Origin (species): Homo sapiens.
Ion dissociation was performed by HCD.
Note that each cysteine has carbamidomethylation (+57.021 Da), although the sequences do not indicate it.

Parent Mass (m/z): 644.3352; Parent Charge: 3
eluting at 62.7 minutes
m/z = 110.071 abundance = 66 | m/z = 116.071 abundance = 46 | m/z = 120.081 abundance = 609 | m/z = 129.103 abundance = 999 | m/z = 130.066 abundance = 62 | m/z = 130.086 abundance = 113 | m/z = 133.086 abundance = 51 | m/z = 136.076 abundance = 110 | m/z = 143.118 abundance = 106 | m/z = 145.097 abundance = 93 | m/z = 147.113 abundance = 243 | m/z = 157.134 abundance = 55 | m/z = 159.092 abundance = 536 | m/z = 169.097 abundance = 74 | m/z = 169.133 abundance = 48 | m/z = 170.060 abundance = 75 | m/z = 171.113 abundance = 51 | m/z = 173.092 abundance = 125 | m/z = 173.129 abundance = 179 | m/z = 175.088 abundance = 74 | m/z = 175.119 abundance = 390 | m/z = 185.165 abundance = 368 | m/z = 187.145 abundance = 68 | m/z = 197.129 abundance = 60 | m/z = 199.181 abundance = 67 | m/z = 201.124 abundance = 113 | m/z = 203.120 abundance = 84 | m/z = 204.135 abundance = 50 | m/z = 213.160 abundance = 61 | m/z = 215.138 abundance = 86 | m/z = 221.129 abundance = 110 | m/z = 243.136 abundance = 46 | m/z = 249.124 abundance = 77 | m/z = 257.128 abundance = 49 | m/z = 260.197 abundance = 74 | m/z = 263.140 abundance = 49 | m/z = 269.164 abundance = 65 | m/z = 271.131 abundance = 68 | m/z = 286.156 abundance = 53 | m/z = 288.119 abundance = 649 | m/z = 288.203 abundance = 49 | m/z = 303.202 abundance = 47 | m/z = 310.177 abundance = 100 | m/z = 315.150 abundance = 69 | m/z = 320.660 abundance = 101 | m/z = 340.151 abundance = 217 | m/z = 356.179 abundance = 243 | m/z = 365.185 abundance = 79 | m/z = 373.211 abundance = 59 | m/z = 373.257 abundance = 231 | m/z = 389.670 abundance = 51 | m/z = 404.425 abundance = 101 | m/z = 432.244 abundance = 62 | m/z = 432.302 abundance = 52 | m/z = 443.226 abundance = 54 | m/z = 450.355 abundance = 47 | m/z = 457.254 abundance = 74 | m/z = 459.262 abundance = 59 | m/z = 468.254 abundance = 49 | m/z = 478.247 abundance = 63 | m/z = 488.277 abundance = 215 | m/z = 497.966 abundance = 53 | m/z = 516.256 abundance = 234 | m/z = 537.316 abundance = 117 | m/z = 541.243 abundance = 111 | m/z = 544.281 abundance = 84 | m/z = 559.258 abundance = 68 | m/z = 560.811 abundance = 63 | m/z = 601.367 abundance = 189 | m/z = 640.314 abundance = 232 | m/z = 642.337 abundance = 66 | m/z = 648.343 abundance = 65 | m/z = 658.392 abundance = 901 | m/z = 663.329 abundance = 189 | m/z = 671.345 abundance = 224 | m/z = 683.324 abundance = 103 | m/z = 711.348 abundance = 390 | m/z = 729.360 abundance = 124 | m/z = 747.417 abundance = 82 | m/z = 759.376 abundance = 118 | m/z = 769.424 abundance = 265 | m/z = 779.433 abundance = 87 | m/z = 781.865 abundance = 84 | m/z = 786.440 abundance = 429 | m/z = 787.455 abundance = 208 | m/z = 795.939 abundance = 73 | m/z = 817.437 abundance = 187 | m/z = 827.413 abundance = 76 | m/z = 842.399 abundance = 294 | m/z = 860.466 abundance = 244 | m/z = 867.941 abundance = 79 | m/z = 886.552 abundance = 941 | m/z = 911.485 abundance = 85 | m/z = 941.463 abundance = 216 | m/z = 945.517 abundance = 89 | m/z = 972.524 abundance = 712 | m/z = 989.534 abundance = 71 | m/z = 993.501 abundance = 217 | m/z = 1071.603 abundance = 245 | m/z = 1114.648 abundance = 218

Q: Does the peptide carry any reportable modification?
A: Yes, modified as follows: oxidation on M1.

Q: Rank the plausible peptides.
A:
1. M[Oxidation]ASGPVVAMVWQGLDVVR - 99%

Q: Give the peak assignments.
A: [(175.119, "y1"), (373.257, "y3"), (488.277, "y4"), (601.367, "y5"), (658.392, "y6"), (786.440, "y7"), (972.524, "y8"), (1071.603, "y9"), (559.258, "b6"), (729.360, "b8"), (769.424, "y7-NH3"), (478.247, "y8-NH3(2+)"), (541.243, "b6-H2O"), (640.314, "b7-H2O"), (711.348, "b8-H2O"), (842.399, "b9-H2O"), (941.463, "b10-H2O"), (159.092, "Imm-W")]

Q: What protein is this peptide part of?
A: Nucleoside diphosphate kinase 3 (NME3, Q13232), residues 85 to 102.

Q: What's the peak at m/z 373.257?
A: m/z 373.257 is identified as y3, representing the last 3 residues (VVR), charge 1+.

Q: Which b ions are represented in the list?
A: b6 and b8.

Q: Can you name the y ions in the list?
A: y1, y3, y4, y5, y6, y7, y8 and y9.